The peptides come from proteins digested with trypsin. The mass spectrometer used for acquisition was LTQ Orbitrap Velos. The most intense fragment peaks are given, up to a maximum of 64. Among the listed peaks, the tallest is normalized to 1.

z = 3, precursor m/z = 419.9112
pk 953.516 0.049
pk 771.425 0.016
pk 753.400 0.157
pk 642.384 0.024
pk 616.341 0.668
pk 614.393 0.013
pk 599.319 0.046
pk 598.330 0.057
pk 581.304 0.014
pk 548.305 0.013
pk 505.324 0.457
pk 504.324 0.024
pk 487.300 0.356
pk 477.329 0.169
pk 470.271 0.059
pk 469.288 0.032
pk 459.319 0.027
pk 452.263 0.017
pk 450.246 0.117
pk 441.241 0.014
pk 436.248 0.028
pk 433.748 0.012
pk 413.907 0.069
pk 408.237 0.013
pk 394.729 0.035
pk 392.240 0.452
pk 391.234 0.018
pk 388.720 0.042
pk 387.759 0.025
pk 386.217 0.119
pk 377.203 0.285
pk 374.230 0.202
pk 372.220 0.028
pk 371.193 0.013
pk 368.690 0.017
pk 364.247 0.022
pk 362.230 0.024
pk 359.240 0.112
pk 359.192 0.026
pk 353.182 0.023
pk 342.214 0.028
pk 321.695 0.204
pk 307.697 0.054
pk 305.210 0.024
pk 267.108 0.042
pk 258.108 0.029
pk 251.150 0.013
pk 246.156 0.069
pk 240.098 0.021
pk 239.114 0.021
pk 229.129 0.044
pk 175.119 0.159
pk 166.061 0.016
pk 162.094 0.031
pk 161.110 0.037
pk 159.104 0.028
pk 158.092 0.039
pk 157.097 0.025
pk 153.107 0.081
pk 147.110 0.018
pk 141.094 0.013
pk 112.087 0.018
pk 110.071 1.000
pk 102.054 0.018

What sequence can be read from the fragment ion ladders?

The 3+ precursor ion, m/z 419.9112, has neutral mass 1256.712 Da.

The y-ion series, read from the C-terminus, with a start of 19.018 (water plus a proton):
y1 175.119: +156.101 = R
y2 246.156: +71.037 = A
y3 359.240: +113.084 = L/I
y4 487.300: +128.060 = Q
y5 616.341: +129.041 = E
y6 753.400: +137.059 = H
Difference between MH+ and the last y ion: 504.32 = a gap that fits L/I + S, or T + V, after taking off the terminal +304.21 (order open)

b-ion series, N-terminus onward, starting at 1.007 (a proton):
b1 392.240: +391.233 = S with the terminal +304.21
b2 505.324: +113.084 = L/I
b3 642.384: +137.060 = H
b4 771.425: +129.041 = E

Matched to [iTRAQ8plex]-SLHEQLAR, 1256.714 Da calc. The mass differences alone cannot distinguish L from I.

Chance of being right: 99%
Fragment ions: imm. E = 102.054, imm. H = 110.071, imm. R-NH3 = 112.087, y1-NH3 = 158.092, y1 = 175.119, y2-NH3 = 229.129, internal HE-CO = 239.114, internal EQ-H2O = 240.098, y2 = 246.156, internal LH = 251.150, internal EQ = 258.108, internal HE = 267.108, cleaved tag = 305.210, b3++ = 321.695, y3-NH3 = 342.214, internal EQL-H2O = 353.182, y3 = 359.240, a1 = 364.247, y6-NH3++ = 368.690, internal EQL = 371.193, y6++ = 377.203, b4++ = 386.217, b1 = 392.240, p-H2O+++ = 413.907, y7++ = 433.748, b5-H2O++ = 441.241, b5++ = 450.246, y4-H2O = 469.288, y4-NH3 = 470.271, a2 = 477.329, y4 = 487.300, b2 = 505.324, y5-H2O = 598.330, y5-NH3 = 599.319, a3 = 614.393, y5 = 616.341, b3 = 642.384, y6 = 753.400, b4 = 771.425